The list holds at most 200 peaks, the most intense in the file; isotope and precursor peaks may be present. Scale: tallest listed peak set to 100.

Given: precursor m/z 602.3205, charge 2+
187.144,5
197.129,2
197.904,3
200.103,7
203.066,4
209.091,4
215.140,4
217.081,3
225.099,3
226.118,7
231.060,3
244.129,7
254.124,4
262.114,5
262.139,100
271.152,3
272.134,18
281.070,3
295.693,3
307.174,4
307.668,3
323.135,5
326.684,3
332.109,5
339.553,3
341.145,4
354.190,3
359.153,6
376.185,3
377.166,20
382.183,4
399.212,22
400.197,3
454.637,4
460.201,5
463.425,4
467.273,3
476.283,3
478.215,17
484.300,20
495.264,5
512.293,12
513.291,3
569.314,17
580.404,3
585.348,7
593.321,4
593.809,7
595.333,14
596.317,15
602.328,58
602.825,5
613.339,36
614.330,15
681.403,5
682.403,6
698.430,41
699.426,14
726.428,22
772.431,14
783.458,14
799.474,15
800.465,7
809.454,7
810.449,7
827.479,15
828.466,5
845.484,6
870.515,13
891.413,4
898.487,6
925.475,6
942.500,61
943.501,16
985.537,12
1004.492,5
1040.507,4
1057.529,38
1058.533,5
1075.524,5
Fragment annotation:
187.14 → internal-IT-CO
197.13 → internal-IT-H2O
203.07 → internal-N(deam)D-CO
215.14 → internal-IT
217.08 → internal-TN(deam)
231.06 → internal-N(deam)D
244.13 → y_2-H2O
254.12 → b_2-NH3
262.14 → y_2
271.15 → b_2
307.17 → b_5++
332.11 → internal-TN(deam)D
359.15 → y_3-H2O
377.17 → y_3
382.18 → b_3-NH3
399.21 → b_3
460.20 → y_4-H2O
478.22 → y_4
484.30 → a_4
495.26 → b_4-NH3
512.29 → b_4
585.35 → a_5
593.32 → p-H2O++
593.81 → p-NH3++
595.33 → b_5-H2O
596.32 → b_5-NH3
613.34 → b_5
698.43 → a_6
726.43 → b_6
799.47 → a_7
809.45 → b_7-H2O
810.45 → b_7-NH3
827.48 → b_7
925.48 → b_8-NH3
942.50 → b_8
943.50 → b_8 isotope
1040.51 → b_9-NH3
1057.53 → b_9
1058.53 → b_9 isotope
Proposed peptide: RNQITITN(deam)DK (prob. 0.99)
Modified residues: deamidation on N8
Elemental formula: C49H86N16O19
Calculated monoisotopic mass: 1202.6255 Da
Mass error: +0.8 ppm
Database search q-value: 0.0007
Neutral mass: 1202.626 Da

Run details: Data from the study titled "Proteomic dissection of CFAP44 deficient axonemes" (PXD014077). The sample comes from Leishmania mexicana MHOM/GT/2001/U1103. Sample details: strain: MHOM/GT/2001/U1103 Cas9 T7; material: flagellar skeletons (axonemes) of promastigotes; genotype: parental (Cas9 T7); extract: detergent- and salt-insoluble flagellar skeleton fraction. The protease used was trypsin. Acquisition details: instrument Q Exactive, fragmentation HCD.